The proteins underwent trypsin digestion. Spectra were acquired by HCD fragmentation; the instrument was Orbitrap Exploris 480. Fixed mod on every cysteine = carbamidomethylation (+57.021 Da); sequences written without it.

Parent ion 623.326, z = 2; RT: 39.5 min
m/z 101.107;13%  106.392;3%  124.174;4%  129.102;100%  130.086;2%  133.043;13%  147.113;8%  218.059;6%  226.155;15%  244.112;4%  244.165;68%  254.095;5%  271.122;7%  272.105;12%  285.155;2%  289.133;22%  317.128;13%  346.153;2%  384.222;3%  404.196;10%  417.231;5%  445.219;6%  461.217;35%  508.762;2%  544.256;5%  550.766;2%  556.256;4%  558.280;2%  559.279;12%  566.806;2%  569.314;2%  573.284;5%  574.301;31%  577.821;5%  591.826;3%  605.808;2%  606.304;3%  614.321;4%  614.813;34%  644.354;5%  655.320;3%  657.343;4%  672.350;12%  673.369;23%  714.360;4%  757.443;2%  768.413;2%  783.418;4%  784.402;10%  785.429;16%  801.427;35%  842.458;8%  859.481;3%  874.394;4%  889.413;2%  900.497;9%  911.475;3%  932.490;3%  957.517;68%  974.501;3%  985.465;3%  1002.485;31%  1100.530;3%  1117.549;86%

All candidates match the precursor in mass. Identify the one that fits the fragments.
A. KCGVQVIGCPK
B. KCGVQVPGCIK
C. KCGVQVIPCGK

Answer A: KCGVQVIGCPK. Matched b and y ions by option: 19 for A, 13 for B and 15 for C.

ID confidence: confident
Fragment ions:
mz,ion
101.107,a1
129.102,y1-H2O
130.086,y1-NH3
133.043,immonium C(cam)
147.113,y1
218.059,internal CG
226.155,y2-H2O
244.165,y2
271.122,b2-H2O
272.105,b2-NH3
285.155,internal GVQ
289.133,b2
317.128,internal CGV
346.153,b3
384.222,internal GVQV
404.196,y3
445.219,b4
461.217,y4
550.766,y10-NH3++
556.256,b5-NH3
559.279,y10++
573.284,b5
574.301,y5
614.321,prec-H2O++
614.813,prec-NH3++
644.354,a6
655.320,b6-NH3
672.350,b6
673.369,y6
757.443,a7
768.413,b7-NH3
784.402,y7-NH3
785.429,b7
801.427,y7
842.458,b8
900.497,y8
957.517,y9
985.465,b9-NH3
1002.485,b9
1100.530,y10-NH3
1117.549,y10